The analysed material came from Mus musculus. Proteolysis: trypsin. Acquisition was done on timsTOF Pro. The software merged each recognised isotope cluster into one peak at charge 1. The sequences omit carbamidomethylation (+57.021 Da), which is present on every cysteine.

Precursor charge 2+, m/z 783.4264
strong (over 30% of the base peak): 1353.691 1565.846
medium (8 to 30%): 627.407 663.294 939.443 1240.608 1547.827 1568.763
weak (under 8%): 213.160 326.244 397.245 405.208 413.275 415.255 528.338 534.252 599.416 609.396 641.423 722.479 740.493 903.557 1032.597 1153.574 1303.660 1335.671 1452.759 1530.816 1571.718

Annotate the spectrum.
405.208 (y4); 534.252 (y5); 663.294 (y6); 939.443 (y8); 1153.574 (y9); 1240.608 (y10); 1353.691 (y11); 1452.759 (y12); 213.160 (b2); 326.244 (b3); 413.275 (b4); 627.407 (b5); 740.493 (b6); 903.557 (b7); 1032.597 (b8); 1335.671 (y11-18); 609.396 (b5-18); 722.479 (b6-18); 599.416 (a5); 1565.846 (prec); 397.245 (internal LSK(hib)-18); 415.255 (internal LSK(hib)); 528.338 (internal LSK(hib)L)

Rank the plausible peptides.
#1 LVLSK(hib)LYEEGSNK - 90%

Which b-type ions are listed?
b2, b3, b4, b5, b6, b7 and b8.

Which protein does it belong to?
Proteasome subunit alpha type-3 (Psma3, O70435), residues 53 to 65.